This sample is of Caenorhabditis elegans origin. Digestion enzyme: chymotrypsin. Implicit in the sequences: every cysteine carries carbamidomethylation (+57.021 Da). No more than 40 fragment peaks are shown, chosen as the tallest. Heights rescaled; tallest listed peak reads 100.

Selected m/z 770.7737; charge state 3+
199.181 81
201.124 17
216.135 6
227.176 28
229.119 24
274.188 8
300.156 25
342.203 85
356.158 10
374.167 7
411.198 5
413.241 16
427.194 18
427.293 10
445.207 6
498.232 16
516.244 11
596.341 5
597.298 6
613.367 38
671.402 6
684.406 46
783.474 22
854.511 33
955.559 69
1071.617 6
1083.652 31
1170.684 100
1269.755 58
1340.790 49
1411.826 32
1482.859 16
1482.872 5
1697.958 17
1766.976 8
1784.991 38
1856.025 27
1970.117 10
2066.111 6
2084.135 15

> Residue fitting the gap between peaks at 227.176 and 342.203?
The match is aspartate (D): gap 115.027, residue mass 115.027.

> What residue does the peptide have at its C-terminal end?
Residue: valine (V).

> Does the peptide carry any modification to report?
No reportable modification.

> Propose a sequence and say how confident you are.
1. LIDLASGGTAAAVSKTAVAPIERV, secure, 99%

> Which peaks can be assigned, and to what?
y2 274.188, y6 684.406, y7 783.474, y8 854.511, y9 955.559, y10 1083.652, y11 1170.684, y12 1269.755, y13 1340.790, y14 1411.826, y15 1482.859, y19 1784.991, y20 1856.025, y22 2084.135, b2 227.176, b3 342.203, b19 1697.958, y5-NH3 596.341, y19-H2O 1766.976, y22-H2O 2066.111, a2 199.181, ID-CO internal 201.124, SK internal 216.135, ID internal 229.119, DLA internal 300.156, IDLA internal 413.241